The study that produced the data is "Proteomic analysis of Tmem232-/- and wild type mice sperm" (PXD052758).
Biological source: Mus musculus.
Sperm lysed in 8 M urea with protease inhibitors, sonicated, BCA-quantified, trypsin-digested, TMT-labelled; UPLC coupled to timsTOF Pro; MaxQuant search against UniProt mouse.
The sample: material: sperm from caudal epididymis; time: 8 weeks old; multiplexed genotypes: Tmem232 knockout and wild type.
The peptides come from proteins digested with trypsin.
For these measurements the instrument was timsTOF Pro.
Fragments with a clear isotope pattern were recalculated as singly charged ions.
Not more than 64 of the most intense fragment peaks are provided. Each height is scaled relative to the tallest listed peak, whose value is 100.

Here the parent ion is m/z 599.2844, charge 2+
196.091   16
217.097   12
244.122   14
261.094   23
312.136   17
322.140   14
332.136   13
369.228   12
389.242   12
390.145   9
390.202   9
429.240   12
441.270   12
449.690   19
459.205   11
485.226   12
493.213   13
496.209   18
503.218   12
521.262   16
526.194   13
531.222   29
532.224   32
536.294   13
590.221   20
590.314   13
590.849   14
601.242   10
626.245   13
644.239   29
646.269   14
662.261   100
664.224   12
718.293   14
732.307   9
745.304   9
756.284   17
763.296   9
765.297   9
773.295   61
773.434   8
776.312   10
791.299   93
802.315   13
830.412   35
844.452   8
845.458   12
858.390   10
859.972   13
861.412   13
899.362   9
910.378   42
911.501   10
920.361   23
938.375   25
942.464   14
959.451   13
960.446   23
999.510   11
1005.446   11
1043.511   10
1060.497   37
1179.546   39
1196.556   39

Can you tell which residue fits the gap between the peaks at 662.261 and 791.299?
Gap of 129.038 observed, consistent with residue mass 129.043 for glutamate (E).

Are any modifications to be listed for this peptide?
No, there is none to report.

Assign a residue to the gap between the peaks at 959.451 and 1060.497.
Difference 101.046, in line with threonine (T) (residue mass 101.048).

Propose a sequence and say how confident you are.
HTEYMEFLK, 0.99

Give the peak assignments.
y6 830.412
y7 +E 959.451
y8 +T 1060.497
b4 531.222
b5 +M 662.261
b6 +E 791.299
b7 +F 938.375
b5-H2O 644.239
b6-H2O 773.295
b7-H2O 920.361
a7 910.378
int. EFL 390.202

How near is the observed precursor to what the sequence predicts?
Compared with the calculated m/z (599.2841), the error amounts to +0.5 ppm.

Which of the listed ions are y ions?
y6, y7 and y8.

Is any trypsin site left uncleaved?
The peptide contains none.